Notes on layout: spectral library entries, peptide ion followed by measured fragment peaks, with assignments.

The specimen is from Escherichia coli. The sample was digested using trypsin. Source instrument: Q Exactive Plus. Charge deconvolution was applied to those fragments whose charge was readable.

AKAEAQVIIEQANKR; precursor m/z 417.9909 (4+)
101.071	5	imm(Q)
102.056	4	imm(E)
120.081	5	?
129.066	3	?
129.102	26	?
158.608	2	?
175.119	11	y1
183.113	4	b2-17
185.165	10	internal VI-28
199.181	19	internal II-28
200.102	1	internal AQ
200.139	8	b2
201.087	3	internal AE
213.160	5	internal VI
215.139	8	internal IE-28
227.175	5	internal II
235.057	2	?
243.133	7	internal IE
244.646	2	?
253.166	2	b3-18
296.160	3	?
300.162	7	b6^2+
303.216	1	y2
308.680	2	y5^2+
311.171	4	?
327.186	2	?
345.224	1	?
357.175	2	?
362.727	1	?
382.209	2	b4-18
394.233	2	?
400.225	7	?
408.522	2	?
412.234	4	?
422.747	1	?
428.214	3	internal EAQV
442.279	11	?
471.257	10	b5
488.288	23	?
511.252	2	?
513.300	7	?
561.307	1	?
582.291	6	b6-17
599.317	15	b6
616.352	26	y5
634.462	2	?
653.364	1	?
681.357	4	b7-17
698.384	7	b7
714.423	9	?
724.454	1	?
727.387	18	y6-18
728.368	5	y6-17
745.395	68	y6
858.479	100	y7
971.564	56	y8
1070.632	21	y9
1138.621	69	?
1181.667	3	?
Chance of being right: 98%

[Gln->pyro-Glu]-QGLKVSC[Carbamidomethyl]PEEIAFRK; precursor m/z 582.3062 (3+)
101.072	2	imm(Q)
102.056	10	imm(E)
108.959	2	?
109.102	2	?
110.072	3	?
116.017	3	?
120.081	18	imm(F)
129.103	12	y1-18
130.086	2	y1-17
133.043	2	imm(C(cam))
136.076	2	?
143.118	12	?
152.056	1	?
157.134	3	?
158.477	2	?
158.489	3	?
159.092	1	?
160.043	2	?
165.293	1	?
171.112	18	?
173.129	11	?
175.119	4	?
177.101	1	?
178.054	10	?
185.129	6	?
187.144	2	?
199.108	10	?
201.124	8	?
210.026	4	?
212.041	7	?
214.642	2	?
227.103	15	?
236.041	27	?
242.151	9	?
246.157	1	b5-18^2+
248.071	2	?
261.164	2	y4^2+
272.172	10	?
303.214	1	y2
304.101	1	?
356.141	3	?
369.681	2	b7-18^2+
373.222	6	y6-18^2+
410.242	3	b4
450.283	9	y3
477.264	4	?
491.739	1	b9^2+
495.280	15	y8^2+
495.771	5	?
502.227	1	?
506.311	2	?
509.310	8	b5
521.321	31	y4
546.040	1	?
566.951	2	?
576.288	2	?
576.635	2	prec-17^3+
596.336	7	b6
613.369	2	?
618.794	2	?
630.326	2	?
631.302	2	?
633.936	2	?
634.404	29	y5
668.844	3	?
673.355	3	?
737.369	2	?
738.363	2	b7-18
756.371	38	b7
763.447	24	y6
786.889	7	?
875.405	6	?
876.397	12	?
892.489	3	y7
962.502	4	?
982.455	8	?
989.521	12	?
1111.493	7	?
1112.516	2	?
1113.567	2	?
1389.651	6	?
1568.713	5	?
1689.830	4	?
1744.912	100	prec
Chance of being right: 99%